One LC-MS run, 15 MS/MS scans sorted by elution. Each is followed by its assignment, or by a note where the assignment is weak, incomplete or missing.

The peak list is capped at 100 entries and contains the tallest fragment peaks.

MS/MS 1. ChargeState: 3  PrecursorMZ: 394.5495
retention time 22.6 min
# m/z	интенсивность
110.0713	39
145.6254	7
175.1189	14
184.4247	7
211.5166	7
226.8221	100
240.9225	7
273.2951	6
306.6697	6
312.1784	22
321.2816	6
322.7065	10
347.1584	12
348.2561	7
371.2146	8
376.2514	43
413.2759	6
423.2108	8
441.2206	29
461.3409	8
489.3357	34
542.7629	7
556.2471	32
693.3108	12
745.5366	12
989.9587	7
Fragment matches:
- 175.1189: y1 +R
- 312.1784: y2 +H
- 441.2206: y3 +E
- 556.2471: y4 +N[Deamidated]
- 693.3108: y5 +H
- 347.1584: y5++
- 376.2514: b1 +[TMTpro]-A
- 489.3357: b2 +L
- 371.2146: b4++ +HN[Deamidated]
- 423.2108: y3-H2O
- 348.2561: a1
- 461.3409: a2
- 110.0713: imm(H)
Putative peptide: [TMTpro]-ALHN[Deamidated]EHR
Probability: 99%
Could also be: none close

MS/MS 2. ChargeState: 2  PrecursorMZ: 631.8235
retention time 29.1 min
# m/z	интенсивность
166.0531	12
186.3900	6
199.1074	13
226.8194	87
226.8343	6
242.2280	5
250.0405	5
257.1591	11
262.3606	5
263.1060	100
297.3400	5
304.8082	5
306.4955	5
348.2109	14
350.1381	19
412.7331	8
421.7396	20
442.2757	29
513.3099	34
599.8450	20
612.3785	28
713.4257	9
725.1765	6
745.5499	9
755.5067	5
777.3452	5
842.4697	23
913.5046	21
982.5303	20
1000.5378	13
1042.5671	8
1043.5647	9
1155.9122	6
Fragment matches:
- 166.0531: y1 +M[Oxidation]
- 263.1060: y2 +P
- 350.1381: y3 +S
- 442.2757: b1 +[TMTpro]-H
- 513.3099: b2 +A
- 612.3785: b3 +V
- 713.4257: b4 +T
- 842.4697: b5 +E
- 421.7396: b5++
- 913.5046: b6 +A
- 1000.5378: b7 +S
- 199.1074: y2-CH4SO
- 348.2109: b4-H2O++
- 412.7331: b5-H2O++
- 982.5303: b7-H2O
Putative peptide: [TMTpro]-HAVTEASPM[Oxidation]
Probability: 99%
Could also be: none close

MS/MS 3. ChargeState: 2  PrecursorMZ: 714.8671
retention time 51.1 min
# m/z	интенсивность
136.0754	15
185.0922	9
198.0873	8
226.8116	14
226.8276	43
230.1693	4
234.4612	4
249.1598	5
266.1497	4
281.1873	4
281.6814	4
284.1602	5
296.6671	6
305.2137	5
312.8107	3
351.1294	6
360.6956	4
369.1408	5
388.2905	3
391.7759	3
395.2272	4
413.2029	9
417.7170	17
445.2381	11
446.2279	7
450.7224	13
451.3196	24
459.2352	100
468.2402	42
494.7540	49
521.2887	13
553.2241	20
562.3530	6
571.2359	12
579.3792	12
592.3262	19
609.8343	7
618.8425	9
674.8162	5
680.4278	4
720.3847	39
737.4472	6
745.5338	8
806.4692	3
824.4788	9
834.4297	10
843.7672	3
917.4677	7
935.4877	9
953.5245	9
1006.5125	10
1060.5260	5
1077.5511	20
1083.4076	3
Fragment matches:
- 521.2887: b2 +[TMTpro]-TD
- 592.3262: b3 +A
- 720.3847: b4 +Q
- 834.4297: b5 +N
- 1006.5125: b7 +TA
- 1077.5511: b8 +A
- 917.4677: b6-H2O
- 1060.5260: b8-NH3
- 136.0754: imm(Y)
- 305.2137: whole tag
Putative peptide: [TMTpro]-TDAQNTAAYIG
Probability: 99%
Could also be: none close

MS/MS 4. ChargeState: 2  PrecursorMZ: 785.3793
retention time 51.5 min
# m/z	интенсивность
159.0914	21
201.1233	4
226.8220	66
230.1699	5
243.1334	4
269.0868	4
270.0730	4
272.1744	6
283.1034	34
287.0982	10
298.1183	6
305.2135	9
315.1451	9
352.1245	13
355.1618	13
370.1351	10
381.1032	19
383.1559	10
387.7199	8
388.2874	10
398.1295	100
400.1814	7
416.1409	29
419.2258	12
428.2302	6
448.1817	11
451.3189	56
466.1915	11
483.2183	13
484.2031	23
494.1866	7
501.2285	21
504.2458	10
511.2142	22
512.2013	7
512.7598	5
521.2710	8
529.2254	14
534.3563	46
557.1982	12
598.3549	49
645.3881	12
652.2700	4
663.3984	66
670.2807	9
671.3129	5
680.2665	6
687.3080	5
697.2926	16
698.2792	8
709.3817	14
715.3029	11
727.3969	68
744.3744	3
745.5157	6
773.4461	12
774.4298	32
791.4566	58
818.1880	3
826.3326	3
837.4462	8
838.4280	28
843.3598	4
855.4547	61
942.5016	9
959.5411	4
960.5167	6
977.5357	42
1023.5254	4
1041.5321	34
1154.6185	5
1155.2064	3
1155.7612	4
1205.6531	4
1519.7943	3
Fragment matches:
- 451.3189: y1 +K[TMTpro]
- 598.3549: y2 +M[Oxidation]
- 727.3969: y3 +E
- 855.4547: y4 +Q
- 1041.5321: y5 +W
- 521.2710: y5++
- 1154.6185: y6 +L
- 416.1409: b4
- 529.2254: b5 +L
- 715.3029: b6 +W
- 843.3598: b7 +Q
- 534.3563: y2-CH4SO
- 663.3984: y3-CH4SO
- 709.3817: y3-H2O
- 791.4566: y4-CH4SO
- 837.4462: y4-H2O
- 838.4280: y4-NH3
- 977.5357: y5-CH4SO
- 1023.5254: y5-H2O
- 512.7598: y5-NH3++
- 1205.6531: y7-CH4SO
- 283.1034: b3-H2O
- 398.1295: b4-H2O
- 511.2142: b5-H2O
- 512.2013: b5-NH3
- 697.2926: b6-H2O
- 698.2792: b6-NH3
- 826.3326: b7-NH3
- 501.2285: a5
- 687.3080: a6
- 287.0982: int. GND
- 315.1451: int. WQ
- 400.1814: int. GNDL
- 428.2302: int. LWQ
- 159.0914: imm(W)
- 305.2135: whole tag
Putative peptide: EGNDLWQEM[Oxidation]K[TMTpro]
Probability: 99%
Could also be: none close

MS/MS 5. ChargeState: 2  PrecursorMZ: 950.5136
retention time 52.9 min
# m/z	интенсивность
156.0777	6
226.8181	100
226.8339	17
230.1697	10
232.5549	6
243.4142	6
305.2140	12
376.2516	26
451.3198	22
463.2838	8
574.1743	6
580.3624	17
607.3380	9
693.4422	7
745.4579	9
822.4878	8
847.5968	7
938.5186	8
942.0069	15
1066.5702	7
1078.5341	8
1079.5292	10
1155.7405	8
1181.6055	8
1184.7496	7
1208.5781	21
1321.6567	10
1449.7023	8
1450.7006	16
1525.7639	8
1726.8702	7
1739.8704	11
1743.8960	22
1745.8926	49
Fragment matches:
- 451.3198: y1 +K[TMTpro]
- 580.3624: y2 +Q[Deamidated]
- 693.4422: y3 +I
- 822.4878: y4 +E
- 376.2516: b1 +[TMTpro]-A
- 463.2838: b2 +S
- 607.3380: b4 +SG
- 1078.5341: b8
- 1449.7023: b11 +EIQ[Deamidated]
- 942.0069: parent-NH3++
- 305.2140: whole tag
- 1079.5292: b8 iso1
Putative peptide: [TMTpro]-ASSGLNEDEIQ[Deamidated]K[TMTpro]
Probability: 99%
Could also be: none close

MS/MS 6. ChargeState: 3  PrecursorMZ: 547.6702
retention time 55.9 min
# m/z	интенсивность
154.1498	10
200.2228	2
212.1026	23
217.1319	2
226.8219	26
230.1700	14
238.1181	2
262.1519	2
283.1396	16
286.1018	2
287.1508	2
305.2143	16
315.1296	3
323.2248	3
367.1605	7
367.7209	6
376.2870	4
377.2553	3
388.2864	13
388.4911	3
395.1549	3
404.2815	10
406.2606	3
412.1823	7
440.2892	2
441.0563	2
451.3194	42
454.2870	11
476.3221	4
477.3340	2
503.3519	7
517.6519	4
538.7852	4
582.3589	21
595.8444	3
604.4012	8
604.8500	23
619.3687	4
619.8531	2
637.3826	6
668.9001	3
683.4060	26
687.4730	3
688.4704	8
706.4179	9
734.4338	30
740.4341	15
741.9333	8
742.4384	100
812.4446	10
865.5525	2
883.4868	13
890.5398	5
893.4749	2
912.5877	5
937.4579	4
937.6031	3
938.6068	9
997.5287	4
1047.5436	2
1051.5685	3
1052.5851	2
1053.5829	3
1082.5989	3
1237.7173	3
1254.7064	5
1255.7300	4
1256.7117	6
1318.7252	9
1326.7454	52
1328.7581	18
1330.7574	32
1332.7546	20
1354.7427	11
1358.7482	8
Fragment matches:
- 451.3194: y1 +K[TMTpro]
- 637.3826: y3 +GQ[Deamidated]
- 734.4338: y4 +P
- 367.7209: y4++
- 890.5398: y5 +R
- 1237.7173: y8 +VTF
- 619.3687: y8++
- 404.2815: b1 +[TMTpro]-V
- 503.3519: b2 +V
- 604.4012: b3 +T
- 454.2870: b5++ +FR
- 595.8444: b8++ +PGQ[Deamidated]
- 376.2870: a1
- 305.2143: whole tag
Putative peptide: [TMTpro]-VVTFRPGQ[Deamidated]K[TMTpro]
Probability: 98%
Could also be: none close

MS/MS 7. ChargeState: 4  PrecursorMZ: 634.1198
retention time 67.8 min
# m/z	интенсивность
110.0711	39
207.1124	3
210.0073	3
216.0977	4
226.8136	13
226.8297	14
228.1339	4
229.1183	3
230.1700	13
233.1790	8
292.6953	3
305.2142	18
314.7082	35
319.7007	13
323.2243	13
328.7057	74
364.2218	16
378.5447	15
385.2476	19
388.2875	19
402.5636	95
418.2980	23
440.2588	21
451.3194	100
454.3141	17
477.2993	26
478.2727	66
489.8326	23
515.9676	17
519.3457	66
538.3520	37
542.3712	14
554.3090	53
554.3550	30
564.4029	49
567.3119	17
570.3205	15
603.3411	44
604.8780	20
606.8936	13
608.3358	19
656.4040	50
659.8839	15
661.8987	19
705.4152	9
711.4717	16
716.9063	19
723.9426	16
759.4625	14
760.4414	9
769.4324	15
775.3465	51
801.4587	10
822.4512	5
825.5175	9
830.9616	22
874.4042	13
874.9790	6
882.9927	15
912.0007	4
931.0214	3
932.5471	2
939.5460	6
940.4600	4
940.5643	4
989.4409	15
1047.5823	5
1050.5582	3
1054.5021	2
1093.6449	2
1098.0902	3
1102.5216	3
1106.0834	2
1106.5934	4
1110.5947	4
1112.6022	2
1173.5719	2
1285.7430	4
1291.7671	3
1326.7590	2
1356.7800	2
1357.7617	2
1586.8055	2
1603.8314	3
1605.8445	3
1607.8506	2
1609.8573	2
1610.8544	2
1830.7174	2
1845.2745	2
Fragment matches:
- 451.3194: y1 +K[TMTpro]
- 564.4029: y2 +L
- 711.4717: y3 +F
- 825.5175: y4 +N
- 801.4587: y8++
- 882.9927: y9++ +Y
- 418.2980: b1 +[TMTpro]-L
- 519.3457: b2 +T
- 656.4040: b3 +H
- 328.7057: b3++
- 385.2476: b4++ +I
- 932.5471: b5 +Y
- 1047.5823: b6 +D
- 570.3205: b9+++ +K[TMTpro]N[Deamidated]N
- 912.0007: b10++ +N
- 608.3358: b10+++
- 931.0214: y10-NH3++
- 319.7007: b3-H2O++
- 110.0711: imm(H)
- 305.2142: whole tag
Putative peptide: [TMTpro]-LTHIYDK[TMTpro]N[Deamidated]NNFLK[TMTpro]
Probability: 70%
Could also be: [TMTpro]-LTHIYDK[TMTpro]NN[Deamidated]NFLK[TMTpro] (prob. 25%)

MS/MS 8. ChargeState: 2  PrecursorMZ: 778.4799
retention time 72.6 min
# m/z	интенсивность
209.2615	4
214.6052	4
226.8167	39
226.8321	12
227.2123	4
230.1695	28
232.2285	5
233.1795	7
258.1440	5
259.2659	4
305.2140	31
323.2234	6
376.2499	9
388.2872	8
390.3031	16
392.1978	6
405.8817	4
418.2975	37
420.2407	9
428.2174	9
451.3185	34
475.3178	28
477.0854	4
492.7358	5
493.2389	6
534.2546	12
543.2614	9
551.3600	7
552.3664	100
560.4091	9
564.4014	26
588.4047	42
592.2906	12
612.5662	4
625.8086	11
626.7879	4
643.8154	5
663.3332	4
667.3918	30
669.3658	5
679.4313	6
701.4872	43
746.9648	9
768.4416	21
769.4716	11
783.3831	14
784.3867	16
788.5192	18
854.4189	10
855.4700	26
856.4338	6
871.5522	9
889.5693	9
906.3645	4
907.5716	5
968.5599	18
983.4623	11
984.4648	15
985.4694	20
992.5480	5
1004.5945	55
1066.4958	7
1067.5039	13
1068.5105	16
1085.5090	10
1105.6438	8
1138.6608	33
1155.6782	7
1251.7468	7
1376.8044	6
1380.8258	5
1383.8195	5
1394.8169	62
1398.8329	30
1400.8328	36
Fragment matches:
- 451.3185: y1 +K[TMTpro]
- 552.3664: y2 +T
- 667.3918: y3 +N[Deamidated]
- 768.4416: y4 +T
- 855.4700: y5 +S
- 968.5599: y6 +L
- 1138.6608: y8 +GL
- 418.2975: b1 +[TMTpro]-L
- 475.3178: b2 +G
- 588.4047: b3 +L
- 701.4872: b4 +L
- 788.5192: b5 +S
- 889.5693: b6 +T
- 1004.5945: b7 +N[Deamidated]
- 1105.6438: b8 +T
- 871.5522: b6-H2O
- 390.3031: a1
- 560.4091: a3
- 769.4716: parent-H2O++
- 305.2140: whole tag
Putative peptide: [TMTpro]-LGLLSTN[Deamidated]TK[TMTpro]
Probability: 99%
Could also be: none close

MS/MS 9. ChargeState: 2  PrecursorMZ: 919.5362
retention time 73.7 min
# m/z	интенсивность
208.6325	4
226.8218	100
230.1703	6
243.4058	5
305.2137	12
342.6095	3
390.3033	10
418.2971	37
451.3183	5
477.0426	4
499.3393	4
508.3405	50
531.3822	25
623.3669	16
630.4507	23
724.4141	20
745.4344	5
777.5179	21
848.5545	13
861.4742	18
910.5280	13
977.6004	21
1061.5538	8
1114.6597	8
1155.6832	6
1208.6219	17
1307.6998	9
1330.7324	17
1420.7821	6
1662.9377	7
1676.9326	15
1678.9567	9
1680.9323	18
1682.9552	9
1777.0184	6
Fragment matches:
- 451.3183: y1 +K[TMTpro]
- 508.3405: y2 +G
- 623.3669: y3 +N[Deamidated]
- 724.4141: y4 +T
- 861.4742: y5 +H
- 1061.5538: y7 +AE
- 1208.6219: y8 +F
- 1307.6998: y9 +V
- 1420.7821: y10 +L
- 418.2971: b1 +[TMTpro]-I
- 531.3822: b2 +L
- 630.4507: b3 +V
- 777.5179: b4 +F
- 848.5545: b5 +A
- 977.6004: b6 +E
- 1114.6597: b7 +H
- 1330.7324: b9 +TN[Deamidated]
- 390.3033: a1
- 910.5280: parent-H2O++
- 305.2137: whole tag
Putative peptide: [TMTpro]-ILVFAEHTN[Deamidated]GK[TMTpro]
Probability: 99%
Could also be: none close

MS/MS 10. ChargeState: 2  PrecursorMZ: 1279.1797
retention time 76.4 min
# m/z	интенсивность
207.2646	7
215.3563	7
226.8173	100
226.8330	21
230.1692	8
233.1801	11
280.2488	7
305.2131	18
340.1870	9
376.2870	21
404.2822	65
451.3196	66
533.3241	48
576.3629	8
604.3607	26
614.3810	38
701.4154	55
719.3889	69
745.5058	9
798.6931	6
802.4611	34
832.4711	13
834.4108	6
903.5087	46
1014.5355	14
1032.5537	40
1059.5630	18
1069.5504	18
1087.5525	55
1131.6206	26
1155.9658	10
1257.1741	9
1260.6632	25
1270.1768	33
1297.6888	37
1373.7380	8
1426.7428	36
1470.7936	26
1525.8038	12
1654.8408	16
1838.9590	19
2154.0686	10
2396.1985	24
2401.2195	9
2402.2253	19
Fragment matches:
- 451.3196: y1 +K[TMTpro]
- 614.3810: y2 +Y
- 701.4154: y3 +S
- 802.4611: y4 +T
- 903.5087: y5 +T
- 1032.5537: y6 +E
- 1131.6206: y7 +V
- 1260.6632: y8 +E
- 1373.7380: y9 +I
- 1470.7936: y10 +P
- 1838.9590: y14
- 2154.0686: y17 +EAD
- 404.2822: b1 +[TMTpro]-V
- 533.3241: b2 +E
- 604.3607: b3 +A
- 719.3889: b4 +D
- 832.4711: b5 +L
- 1087.5525: b8 +N[Ammonia-loss]GT
- 1297.6888: b10 +PI
- 1426.7428: b11 +E
- 1525.8038: b12 +V
- 1654.8408: b13 +E
- 1014.5355: y6-H2O
- 1069.5504: b8-H2O
- 376.2870: a1
- 576.3629: a3
- 1059.5630: a8
- 1270.1768: parent-H2O++
- 340.1870: int. PIE
- 305.2131: whole tag
Putative peptide: [TMTpro]-VEADLN[Ammonia-loss]GTPIEVETTSYK[TMTpro]
Probability: 70%
Could also be: none of these (prob. 30%)

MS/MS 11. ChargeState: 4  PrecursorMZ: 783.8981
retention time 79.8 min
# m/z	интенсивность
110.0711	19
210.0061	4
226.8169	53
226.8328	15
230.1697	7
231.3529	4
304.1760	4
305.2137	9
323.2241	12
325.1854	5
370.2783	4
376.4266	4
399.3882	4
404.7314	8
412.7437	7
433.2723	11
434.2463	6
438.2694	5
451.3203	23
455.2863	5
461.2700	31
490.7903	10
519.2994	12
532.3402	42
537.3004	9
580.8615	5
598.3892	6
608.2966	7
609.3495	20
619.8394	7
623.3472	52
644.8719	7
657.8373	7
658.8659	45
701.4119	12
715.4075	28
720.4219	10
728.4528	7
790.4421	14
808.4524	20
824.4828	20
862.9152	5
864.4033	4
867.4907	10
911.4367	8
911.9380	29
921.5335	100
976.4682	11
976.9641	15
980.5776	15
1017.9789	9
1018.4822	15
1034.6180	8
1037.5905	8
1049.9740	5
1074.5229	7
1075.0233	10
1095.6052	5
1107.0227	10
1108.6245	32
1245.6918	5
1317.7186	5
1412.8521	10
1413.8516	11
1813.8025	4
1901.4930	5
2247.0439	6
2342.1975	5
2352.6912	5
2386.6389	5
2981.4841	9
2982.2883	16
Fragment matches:
- 608.2966: y10++
- 862.9152: y14++
- 911.4367: y15++ +P
- 537.3004: b2 +[TMTpro]-MT
- 808.4524: b5 +IGT
- 921.5335: b6 +I
- 1034.6180: b7 +L
- 790.4421: b5-H2O
- 110.0711: imm(H)
- 305.2137: whole tag
- 911.9380: y15++ iso1
Putative peptide: [TMTpro]-MTIGTILM[Oxidation]EPMQIHNIGENNNERR at M+1
Probability: 85%
Could also be: none of these (prob. 15%)

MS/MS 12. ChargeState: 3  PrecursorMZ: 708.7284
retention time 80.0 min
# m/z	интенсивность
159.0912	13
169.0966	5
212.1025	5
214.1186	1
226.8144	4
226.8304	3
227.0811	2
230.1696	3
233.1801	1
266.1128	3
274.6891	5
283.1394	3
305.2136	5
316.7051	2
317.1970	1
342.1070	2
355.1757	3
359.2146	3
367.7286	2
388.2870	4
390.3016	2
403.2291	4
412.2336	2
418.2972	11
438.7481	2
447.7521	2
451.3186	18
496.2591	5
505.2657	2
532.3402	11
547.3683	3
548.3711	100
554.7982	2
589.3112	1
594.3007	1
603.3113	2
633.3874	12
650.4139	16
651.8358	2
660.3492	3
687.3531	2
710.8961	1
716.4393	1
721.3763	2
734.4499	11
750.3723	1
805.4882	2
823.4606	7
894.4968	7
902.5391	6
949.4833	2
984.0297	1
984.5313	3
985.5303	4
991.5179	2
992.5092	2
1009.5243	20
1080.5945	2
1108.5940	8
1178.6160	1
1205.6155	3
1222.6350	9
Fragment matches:
- 451.3186: y1 +K[TMTpro]
- 548.3711: y2 +P
- 274.6891: y2++
- 734.4499: y3 +W
- 367.7286: y3++
- 805.4882: y4 +A
- 902.5391: y5 +P
- 418.2972: b1 +[TMTpro]-I
- 532.3402: b2 +N
- 633.3874: b3 +T
- 823.4606: b4 +W[Trp->Kynurenin]
- 894.4968: b5 +A
- 1009.5243: b6 +D
- 1108.5940: b7 +V
- 1222.6350: b8 +N
- 716.4393: y3-H2O
- 359.2146: y3-NH3++
- 991.5179: b6-H2O
- 1205.6155: b8-NH3
- 390.3016: a1
- 1080.5945: a7
- 169.0966: int. PA
- 212.1025: int. NP
- 214.1186: int. VN
- 283.1394: int. NPA
- 355.1757: int. PAW
- 159.0912: imm(W)
- 305.2136: whole tag
Putative peptide: [TMTpro]-INTW[Trp->Kynurenin]ADVNPAWPK[TMTpro]
Probability: 90%
Could also be: none close

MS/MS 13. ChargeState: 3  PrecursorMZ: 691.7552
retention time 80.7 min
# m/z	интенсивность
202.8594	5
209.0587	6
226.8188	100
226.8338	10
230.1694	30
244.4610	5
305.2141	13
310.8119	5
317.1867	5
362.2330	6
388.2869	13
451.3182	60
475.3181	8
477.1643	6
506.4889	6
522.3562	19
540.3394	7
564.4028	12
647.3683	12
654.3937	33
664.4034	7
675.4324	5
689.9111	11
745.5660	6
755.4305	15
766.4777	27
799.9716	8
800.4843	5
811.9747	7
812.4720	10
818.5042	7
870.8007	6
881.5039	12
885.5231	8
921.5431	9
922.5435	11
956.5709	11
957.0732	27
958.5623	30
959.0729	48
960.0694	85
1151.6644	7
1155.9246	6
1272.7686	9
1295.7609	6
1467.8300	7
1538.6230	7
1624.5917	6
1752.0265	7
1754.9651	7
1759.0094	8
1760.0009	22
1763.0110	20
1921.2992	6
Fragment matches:
- 451.3182: y1 +K[TMTpro]
- 564.4028: y2 +L
- 766.4777: y4 +AM
- 881.5039: y5 +N[Deamidated]
- 799.9716: y9++
- 362.2330: b1 +[TMTpro]-G
- 475.3181: b2 +I
- 647.3683: b4 +GD
- 540.3394: b5++ +K[TMTpro]
- 654.3937: b7++ +IN[Deamidated]
- 689.9111: b8++ +A
- 755.4305: b9++ +M
- 811.9747: b10++ +L
- 305.2141: whole tag
- 812.4720: b10++ iso1
Putative peptide: [TMTpro]-GIGDK[TMTpro]IN[Deamidated]AMLK[TMTpro]
Probability: 99%
Could also be: none close

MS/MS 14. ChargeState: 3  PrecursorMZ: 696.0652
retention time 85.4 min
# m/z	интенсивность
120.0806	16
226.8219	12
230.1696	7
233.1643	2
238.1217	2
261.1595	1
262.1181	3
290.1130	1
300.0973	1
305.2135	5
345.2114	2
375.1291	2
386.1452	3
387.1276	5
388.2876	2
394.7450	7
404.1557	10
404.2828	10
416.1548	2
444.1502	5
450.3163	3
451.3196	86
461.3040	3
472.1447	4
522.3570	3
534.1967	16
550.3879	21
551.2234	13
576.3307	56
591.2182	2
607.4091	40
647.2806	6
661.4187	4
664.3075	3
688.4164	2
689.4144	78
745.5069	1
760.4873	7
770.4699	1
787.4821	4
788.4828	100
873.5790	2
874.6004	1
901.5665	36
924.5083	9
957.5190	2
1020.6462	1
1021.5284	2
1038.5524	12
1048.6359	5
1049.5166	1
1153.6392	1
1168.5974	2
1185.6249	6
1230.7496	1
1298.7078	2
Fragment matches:
- 451.3196: y1 +K[TMTpro]
- 550.3879: y2 +V
- 607.4091: y3 +G
- 770.4699: y4 +Y
- 924.5083: y6 +D[Dehydrated]G
- 1038.5524: y7 +N
- 1185.6249: y8 +F
- 1298.7078: y9 +I
- 404.2828: b1 +[TMTpro]-V
- 461.3040: b2 +G
- 576.3307: b3 +D
- 689.4144: b4 +I
- 788.4828: b5 +V
- 901.5665: b6 +I
- 1048.6359: b7 +F
- 1021.5284: y7-NH3
- 1168.5974: y8-NH3
- 661.4187: a4
- 760.4873: a5
- 1020.6462: a7
- 233.1643: int. IF-CO
- 261.1595: int. IF
- 262.1181: int. FN
- 375.1291: int. D[Dehydrated]GYG
- 416.1548: int. FND[Dehydrated]G
- 120.0806: imm(F)
- 305.2135: whole tag
Putative peptide: [TMTpro]-VGDIVIFND[Dehydrated]GYGVK[TMTpro]
Probability: 85%
Could also be: none of these (prob. 15%)

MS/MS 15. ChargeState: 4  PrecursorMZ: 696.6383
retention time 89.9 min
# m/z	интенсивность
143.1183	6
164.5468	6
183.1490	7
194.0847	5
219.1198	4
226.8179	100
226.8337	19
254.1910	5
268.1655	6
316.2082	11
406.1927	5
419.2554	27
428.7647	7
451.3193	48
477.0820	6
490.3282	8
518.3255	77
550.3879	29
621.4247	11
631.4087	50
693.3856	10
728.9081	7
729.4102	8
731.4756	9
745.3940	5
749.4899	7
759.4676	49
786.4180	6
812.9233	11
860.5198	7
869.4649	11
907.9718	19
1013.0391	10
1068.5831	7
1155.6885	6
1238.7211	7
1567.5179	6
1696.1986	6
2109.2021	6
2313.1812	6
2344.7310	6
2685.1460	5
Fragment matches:
- 451.3193: y1 +K[TMTpro]
- 550.3879: y2 +V
- 621.4247: y3 +A
- 749.4899: y5 +GA
- 693.3856: y11++
- 728.9081: y12++ +A
- 786.4180: y13++ +D
- 907.9718: y15++ +GW
- 1013.0391: y17++ +PI
- 419.2554: b1 +[TMTpro]-N
- 518.3255: b2 +V
- 631.4087: b3 +L
- 759.4676: b4 +Q
- 490.3282: a2
- 731.4756: a4
- 268.1655: int. PIG
- 729.4102: y12++ iso1
Putative peptide: [TMTpro]-NVLQPIGWDAFGLPAEGAAVK[TMTpro] with a sodium ion in place of a proton (+21.982 Da) (unlocalised)
Probability: 90%
Could also be: none close

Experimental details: Cleaved with trypsin. MS used: Orbitrap Fusion Lumos.